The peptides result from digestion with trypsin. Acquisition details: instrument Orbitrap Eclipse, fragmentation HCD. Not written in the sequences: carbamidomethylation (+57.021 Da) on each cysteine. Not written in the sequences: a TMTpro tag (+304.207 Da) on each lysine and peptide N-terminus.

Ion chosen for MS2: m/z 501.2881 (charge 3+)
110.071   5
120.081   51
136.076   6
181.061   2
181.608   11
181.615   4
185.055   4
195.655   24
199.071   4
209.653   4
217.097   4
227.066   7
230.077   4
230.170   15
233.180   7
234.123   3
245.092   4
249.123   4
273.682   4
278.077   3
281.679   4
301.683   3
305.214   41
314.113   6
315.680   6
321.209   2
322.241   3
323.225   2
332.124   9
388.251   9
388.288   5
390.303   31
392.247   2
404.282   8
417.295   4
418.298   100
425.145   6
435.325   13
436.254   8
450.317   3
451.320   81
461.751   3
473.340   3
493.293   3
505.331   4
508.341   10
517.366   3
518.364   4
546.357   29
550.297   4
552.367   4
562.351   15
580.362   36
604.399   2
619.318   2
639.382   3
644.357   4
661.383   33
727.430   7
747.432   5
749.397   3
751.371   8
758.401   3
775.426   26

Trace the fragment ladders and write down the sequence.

The uncharged mass of the precursor at m/z 501.2881 (3+) is 1500.842 Da.

From the C-terminus, the y series, with water plus one proton (19.018) as its origin:
y1 451.320: +432.302 = K(+304.21)
y2 580.362: +129.042 = E
y3 727.430: +147.068 = F
Delta mass, final y ion to intact peptide (MH+): 774.42 = a gap, left open

The b ladder begins at 1.007 (a proton) and is read from the N-terminus:
b1 418.298: +417.291 = L/I with the terminal +304.21
b2 546.357: +128.059 = Q
b3 661.383: +115.026 = D
b4 775.426: +114.043 = N
Interval from the last b ion to the full peptide (MH+ less H2O): 708.41 = a gap, left open

The matched peptide is IQDNFEK, calculated mass 1500.843 Da. The mass differences alone cannot distinguish L from I.

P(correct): 99%
Peaks accounted for: Imm-F at 120.081 | internal DN at 230.077 | y2-H2O 2+ at 281.679 | tag ion at 305.214 | a1 at 390.303 | b1 at 418.298 | y1 at 451.320 | a2 at 518.364 | b2 at 546.357 | y2-H2O at 562.351 | y2 at 580.362 | b3-NH3 at 644.357 | b3 at 661.383 | y3 at 727.430 | a4 at 747.432 | b4-NH3 at 758.401 | b4 at 775.426